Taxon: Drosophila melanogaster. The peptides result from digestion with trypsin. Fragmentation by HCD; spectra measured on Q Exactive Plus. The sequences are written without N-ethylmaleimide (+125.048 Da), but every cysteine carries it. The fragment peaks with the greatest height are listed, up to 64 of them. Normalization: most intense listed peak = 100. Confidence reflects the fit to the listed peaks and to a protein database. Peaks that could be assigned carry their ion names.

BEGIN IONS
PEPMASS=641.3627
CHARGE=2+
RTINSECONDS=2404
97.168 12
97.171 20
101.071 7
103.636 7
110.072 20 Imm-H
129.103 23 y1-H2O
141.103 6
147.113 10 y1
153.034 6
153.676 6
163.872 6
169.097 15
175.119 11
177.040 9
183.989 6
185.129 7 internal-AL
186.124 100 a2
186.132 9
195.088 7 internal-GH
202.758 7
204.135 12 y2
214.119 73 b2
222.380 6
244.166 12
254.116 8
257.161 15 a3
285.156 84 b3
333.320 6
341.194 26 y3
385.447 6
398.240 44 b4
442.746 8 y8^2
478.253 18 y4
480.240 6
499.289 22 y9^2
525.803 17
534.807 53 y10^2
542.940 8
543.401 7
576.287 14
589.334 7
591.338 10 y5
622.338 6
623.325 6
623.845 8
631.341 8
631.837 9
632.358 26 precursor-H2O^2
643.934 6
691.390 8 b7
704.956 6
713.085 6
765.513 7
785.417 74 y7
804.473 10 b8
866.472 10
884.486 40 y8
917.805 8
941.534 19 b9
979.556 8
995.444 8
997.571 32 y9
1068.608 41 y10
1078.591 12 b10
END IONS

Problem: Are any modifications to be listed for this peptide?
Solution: No, nothing to report.

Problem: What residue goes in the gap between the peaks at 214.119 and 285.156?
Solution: Difference 71.037, in line with alanine (A) (residue mass 71.037).

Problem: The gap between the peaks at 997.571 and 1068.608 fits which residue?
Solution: The difference is 71.037, which corresponds to alanine (A), residue mass 71.037.

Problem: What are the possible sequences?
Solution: NVALVGHLHHGK
Assignment confidence: very high

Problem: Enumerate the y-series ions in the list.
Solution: y1, y2, y3, y4, y5, y7, y8, y9 and y10.

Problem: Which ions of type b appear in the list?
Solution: b2, b3, b4, b7, b8, b9 and b10.

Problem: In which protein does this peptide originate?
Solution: 116 kDa U5 small nuclear ribonucleoprotein component (Dmel\CG4849, Q9VAX8), residues 133 to 144; the same sequence is also encoded elsewhere (other genes: 1).

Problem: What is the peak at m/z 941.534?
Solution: It is b9 at m/z 941.534: the first 9 residues (NVALVGHLH), charge 1+.